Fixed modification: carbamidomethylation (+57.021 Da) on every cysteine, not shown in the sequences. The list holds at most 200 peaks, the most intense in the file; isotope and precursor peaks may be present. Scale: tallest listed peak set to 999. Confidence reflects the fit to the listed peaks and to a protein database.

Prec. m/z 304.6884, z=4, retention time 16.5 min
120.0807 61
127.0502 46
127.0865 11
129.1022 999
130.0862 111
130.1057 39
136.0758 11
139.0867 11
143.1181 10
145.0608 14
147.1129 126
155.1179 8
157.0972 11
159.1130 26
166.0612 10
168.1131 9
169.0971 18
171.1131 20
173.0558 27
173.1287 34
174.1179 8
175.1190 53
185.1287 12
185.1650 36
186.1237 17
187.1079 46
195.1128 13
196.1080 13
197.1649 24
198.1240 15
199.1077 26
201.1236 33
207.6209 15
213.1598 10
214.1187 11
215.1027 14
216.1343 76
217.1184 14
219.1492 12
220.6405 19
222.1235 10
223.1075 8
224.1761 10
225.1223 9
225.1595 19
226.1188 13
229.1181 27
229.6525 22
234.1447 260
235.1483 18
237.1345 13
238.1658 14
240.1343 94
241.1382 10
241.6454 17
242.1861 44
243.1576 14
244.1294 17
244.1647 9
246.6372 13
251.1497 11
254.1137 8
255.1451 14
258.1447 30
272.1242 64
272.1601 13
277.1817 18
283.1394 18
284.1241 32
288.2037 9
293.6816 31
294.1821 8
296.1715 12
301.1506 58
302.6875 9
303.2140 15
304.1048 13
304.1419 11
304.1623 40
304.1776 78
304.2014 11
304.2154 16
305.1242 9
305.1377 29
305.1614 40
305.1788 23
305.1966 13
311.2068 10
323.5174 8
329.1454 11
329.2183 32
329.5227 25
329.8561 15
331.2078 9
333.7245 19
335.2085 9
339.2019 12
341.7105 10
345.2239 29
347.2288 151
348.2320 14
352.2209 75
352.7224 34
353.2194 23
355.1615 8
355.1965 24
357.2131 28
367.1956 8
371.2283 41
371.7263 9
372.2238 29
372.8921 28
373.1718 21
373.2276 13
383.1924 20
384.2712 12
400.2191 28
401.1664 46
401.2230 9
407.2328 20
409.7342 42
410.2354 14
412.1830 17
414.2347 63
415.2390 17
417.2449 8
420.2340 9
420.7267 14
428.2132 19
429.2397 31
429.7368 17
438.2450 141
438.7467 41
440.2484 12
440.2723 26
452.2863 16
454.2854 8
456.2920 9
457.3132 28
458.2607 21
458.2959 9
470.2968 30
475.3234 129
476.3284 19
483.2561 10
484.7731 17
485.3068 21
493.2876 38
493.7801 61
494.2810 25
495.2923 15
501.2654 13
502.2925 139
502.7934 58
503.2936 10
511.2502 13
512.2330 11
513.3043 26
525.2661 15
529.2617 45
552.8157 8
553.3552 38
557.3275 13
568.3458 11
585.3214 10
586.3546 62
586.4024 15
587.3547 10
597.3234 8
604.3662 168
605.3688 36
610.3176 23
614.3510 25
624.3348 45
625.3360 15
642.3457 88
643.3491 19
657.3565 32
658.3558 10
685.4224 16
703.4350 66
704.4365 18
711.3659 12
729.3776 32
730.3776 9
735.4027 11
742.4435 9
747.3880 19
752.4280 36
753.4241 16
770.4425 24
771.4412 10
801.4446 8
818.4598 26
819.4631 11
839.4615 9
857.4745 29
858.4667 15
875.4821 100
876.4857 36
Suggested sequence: VLKGDVEKLSK
Confidence in the match: 99%
Other possibilities: -
Mods: none
Chemical formula: C54H98N14O17
Calculated mass: 1214.7234 Da
Precursor error: +0.9 ppm
Intensity explained: 67%
Backbone bonds with an ion: 10 of 10
Taxon: Homo sapiens
Order taken from the database: none
Fragment assignments:
129.1022  y1-H2O+
130.0862  y1-NH3+
130.1057  y1-H2O+ isotope
145.0608  int(GD-CO)
147.1129  y1+
159.1130  y4+++
173.0558  int(GD)
173.1287  int(LS-CO)
174.1179  y3++
185.1650  a2+
186.1237  int(KG)
187.1079  int(DV-CO)
201.1236  int(LS)
213.1598  b2+
215.1027  int(DV)
216.1343  y2-H2O+
217.1184  y2-NH3+
229.1181  int(VE)
229.6525  y4-NH3++
234.1447  y2+
235.1483  y2+ isotope
238.1658  y4++
240.1343  int(EK-H2O)
241.1382  int(EK-H2O) isotope
242.1861  int(LK)
258.1447  int(EK)
272.1242  int(GDV)
293.6816  y5-H2O++
294.1821  y5-H2O++ isotope
301.1506  int(KGD)
302.6875  y5++
329.2183  y3-H2O+
347.2288  y3+
348.2320  y3+ isotope
352.2209  y6++
352.7224  y6++ isotope
353.2194  int(EKL-H2O)
357.2131  b10+++
371.2283  int(EKL)
372.8921  y10+++
373.2276  y10+++ isotope
400.2191  int(KGDV)
401.1664  int(GDVE)
401.2230  int(KGDV) isotope
409.7342  y7++
410.2354  y7++ isotope
414.2347  int(LKGD)
415.2390  int(LKGD) isotope
429.2397  y8-H2O++
438.2450  y8++
438.7467  y8++ isotope
457.3132  y4-H2O+
458.2607  int(EKLS)
458.2959  y4-NH3+
470.2968  int(VEKL)
475.3234  y4+
476.3284  y4+ isotope
485.3068  a5+
493.2876  y9-H2O++
493.7801  y9-NH3++
494.2810  y9-NH3++ isotope
495.2923  b5-H2O+
502.2925  y9++
502.7934  y9++ isotope
503.2936  y9++ 2nd isotope
513.3043  b5+
586.3546  y5-H2O+
587.3547  y5-H2O+ isotope
604.3662  y5+
605.3688  y5+ isotope
685.4224  y6-H2O+
703.4350  y6+
704.4365  y6+ isotope
818.4598  y7+
819.4631  y7+ isotope
857.4745  y8-H2O+
875.4821  y8+
876.4857  y8+ isotope

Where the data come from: Sample organism: Homo sapiens. The peptides come from proteins digested with trypsin. Spectra were acquired by HCD fragmentation.